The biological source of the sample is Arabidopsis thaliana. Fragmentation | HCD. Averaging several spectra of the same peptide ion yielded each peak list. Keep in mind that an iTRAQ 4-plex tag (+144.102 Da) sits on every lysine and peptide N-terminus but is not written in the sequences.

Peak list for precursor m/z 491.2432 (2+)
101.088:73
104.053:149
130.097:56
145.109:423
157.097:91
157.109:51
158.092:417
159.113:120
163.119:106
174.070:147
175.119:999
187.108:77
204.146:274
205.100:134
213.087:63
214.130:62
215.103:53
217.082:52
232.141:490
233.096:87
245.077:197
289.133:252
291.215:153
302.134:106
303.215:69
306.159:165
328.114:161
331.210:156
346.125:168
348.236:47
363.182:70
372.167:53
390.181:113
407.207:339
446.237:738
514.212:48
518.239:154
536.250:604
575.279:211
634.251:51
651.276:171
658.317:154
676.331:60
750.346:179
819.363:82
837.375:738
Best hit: SVDETMR - 0.99
Chemical formula: C36[13C]3H68N11[15N]O15S | Explained intensity: 78% | Bond coverage: 6 of 6 | Residues the ladder does not order: none
Matched peaks:
175.119,y1
306.159,y2
407.207,y3
536.250,y4
651.276,y5
750.346,y6
232.141,b1
331.210,b2
446.237,b3
575.279,b4
676.331,b5
157.109,y1-H2O
158.092,y1-NH3
289.133,y2-NH3
390.181,y3-NH3
518.239,y4-H2O
634.251,y5-NH3
658.317,b5-H2O
204.146,a1
303.215,a2
187.108,int. VD-CO
205.100,int. TM-CO
215.103,int. VD
217.082,int. DE-CO
233.096,int. TM
245.077,int. DE
328.114,int. DET-H2O
346.125,int. DET
104.053,immonium M
145.109,tag ion